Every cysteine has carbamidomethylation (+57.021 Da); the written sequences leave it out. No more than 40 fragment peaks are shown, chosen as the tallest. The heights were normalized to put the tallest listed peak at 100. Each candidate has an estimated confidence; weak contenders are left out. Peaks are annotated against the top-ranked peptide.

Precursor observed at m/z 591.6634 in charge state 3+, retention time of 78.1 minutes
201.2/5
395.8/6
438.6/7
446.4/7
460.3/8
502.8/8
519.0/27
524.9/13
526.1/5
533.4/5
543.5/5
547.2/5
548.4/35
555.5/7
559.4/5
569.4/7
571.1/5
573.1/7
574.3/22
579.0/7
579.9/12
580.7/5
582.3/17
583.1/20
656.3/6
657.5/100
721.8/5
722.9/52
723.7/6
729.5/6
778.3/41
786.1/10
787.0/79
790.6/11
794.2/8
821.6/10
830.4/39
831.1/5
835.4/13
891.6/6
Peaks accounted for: 790.6 (y6), 395.8 (y6^2), 891.6 (y7), 446.4 (y7^2), 502.8 (y8^2), 559.4 (y9^2), 657.5 (y11^2), 722.9 (y12^2), 787.0 (y13^2), 830.4 (y14^2), 201.2 (b2), 460.3 (b4), 656.3 (b6), 821.6 (y14-H2O^2)
Top candidate: ISQMPVILTPLHFDR[Label:13C(6)]
Estimated probability: 99%
Modified residues: a heavy SILAC label on R15
Chemical formula: C75[13C]6H131N21O21S
Cleavages seen: 8 of 14
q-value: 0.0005
Measured neutral mass: 1771.968 Da

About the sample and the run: Sample organism: Mus musculus. TtT/GF cells SILAC-labelled (light Arg/Lys vs 13C6 Arg/Lys); vehicle (light) mixed with TGFβ or SB431542 (heavy) samples; proteins fractionated into about 24 fractions; LC-MS/MS on LTQ Orbitrap. Experimental condition: strain: TtT/GF; material: cultured cells; silac mix: vehicle (light) and TGFβ (heavy); fraction: fraction 15. The digesting enzyme was trypsin. Instrument = LTQ Orbitrap. Expect fragment mass errors of up to 0.5 m/z.